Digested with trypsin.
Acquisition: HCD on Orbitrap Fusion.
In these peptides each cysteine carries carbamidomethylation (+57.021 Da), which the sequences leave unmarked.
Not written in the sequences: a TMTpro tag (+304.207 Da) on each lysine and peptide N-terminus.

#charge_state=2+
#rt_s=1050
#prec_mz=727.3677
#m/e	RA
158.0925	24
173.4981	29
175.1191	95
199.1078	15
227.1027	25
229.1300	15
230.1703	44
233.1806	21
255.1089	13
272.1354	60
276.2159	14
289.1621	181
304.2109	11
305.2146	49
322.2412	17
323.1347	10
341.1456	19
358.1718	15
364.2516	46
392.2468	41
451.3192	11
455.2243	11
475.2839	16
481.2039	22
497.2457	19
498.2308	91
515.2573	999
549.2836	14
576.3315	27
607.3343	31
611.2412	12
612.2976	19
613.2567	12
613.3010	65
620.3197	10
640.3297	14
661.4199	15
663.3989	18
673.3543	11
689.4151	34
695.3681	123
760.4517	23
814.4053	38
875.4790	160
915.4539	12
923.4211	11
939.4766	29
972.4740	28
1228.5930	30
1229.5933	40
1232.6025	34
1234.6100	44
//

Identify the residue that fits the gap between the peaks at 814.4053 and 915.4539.
A gap of 101.0486 fits threonine (T), residue mass 101.0477.

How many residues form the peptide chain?
Length: 10 residues.

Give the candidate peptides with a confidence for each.
SM[Oxidation]TLADPENR
Match confidence: confident, 99%

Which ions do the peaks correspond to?
y1-NH3 = 158.0925, y1 = 175.1191, internal-PE-CO = 199.1078, internal-PE = 227.1027, y2-NH3 = 272.1354, y2 = 289.1621, tag ion = 305.2146, internal-PEN-H2O = 323.1347, internal-PEN = 341.1456, a1 = 364.2516, b1 = 392.2468, b2-CH4SO = 475.2839, y4-H2O = 497.2457, y4-NH3 = 498.2308, y4 = 515.2573, b3-CH4SO = 576.3315, y5-NH3 = 613.2567, b3 = 640.3297, b4-CH4SO = 689.4151, p-CH4SO^2 = 695.3681, b5-CH4SO = 760.4517, y7 = 814.4053, b6-CH4SO = 875.4790, y8 = 915.4539, b6 = 939.4766

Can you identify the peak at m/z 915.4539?
m/z 915.4539 is y8: the last 8 residues (TLADPENR), charge 1+.

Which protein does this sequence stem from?
Beta-1-syntrophin (Sntb1, A6HRH8), residues 255 to 264.

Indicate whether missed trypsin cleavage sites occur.
Zero missed sites.

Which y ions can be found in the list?
y1, y2, y4, y7 and y8.